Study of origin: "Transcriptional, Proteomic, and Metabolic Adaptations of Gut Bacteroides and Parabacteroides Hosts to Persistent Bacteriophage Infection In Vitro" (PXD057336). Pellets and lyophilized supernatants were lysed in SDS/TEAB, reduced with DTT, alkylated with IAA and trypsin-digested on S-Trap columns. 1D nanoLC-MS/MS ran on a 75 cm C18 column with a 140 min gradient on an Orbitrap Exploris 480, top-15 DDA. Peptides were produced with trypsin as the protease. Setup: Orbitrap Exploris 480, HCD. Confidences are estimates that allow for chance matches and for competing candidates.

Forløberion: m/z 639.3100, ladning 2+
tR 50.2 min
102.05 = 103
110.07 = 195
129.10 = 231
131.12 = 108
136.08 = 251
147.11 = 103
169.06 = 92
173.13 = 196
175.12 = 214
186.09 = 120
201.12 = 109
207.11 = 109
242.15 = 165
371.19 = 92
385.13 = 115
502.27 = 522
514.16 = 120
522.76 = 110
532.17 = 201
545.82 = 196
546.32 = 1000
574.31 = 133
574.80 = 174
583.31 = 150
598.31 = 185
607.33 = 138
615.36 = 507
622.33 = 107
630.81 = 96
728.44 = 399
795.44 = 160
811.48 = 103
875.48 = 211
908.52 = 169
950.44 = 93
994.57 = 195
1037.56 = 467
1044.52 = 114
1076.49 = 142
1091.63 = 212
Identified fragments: [(175.12, "y1 +R"), (502.27, "y4 +NNV"), (615.36, "y5 +I"), (728.44, "y6 +L"), (875.48, "y7 +M(+15.99)"), (811.48, "y7-CH4SO"), (169.06, "b2-H2O"), (385.13, "b4-H2O"), (532.17, "b5-H2O"), (102.05, "a1")]
Top candidate: EGSEM(+15.99)LINNVR (confidence 0.99)
Molecular formula: C51H88N16O20S
Monoisotopic mass: 1276.6082 Da
Mass error: -2.1 ppm
Intensity explained: 30%
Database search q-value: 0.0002
Observed mass: 1276.605 Da
Further peaks fit a co-eluting peptide: IQELTDKIYR, 2+, precursor 639.85. Ions: b2 242.15, b3 371.19, y6 795.44, y7 908.52, y8 1037.56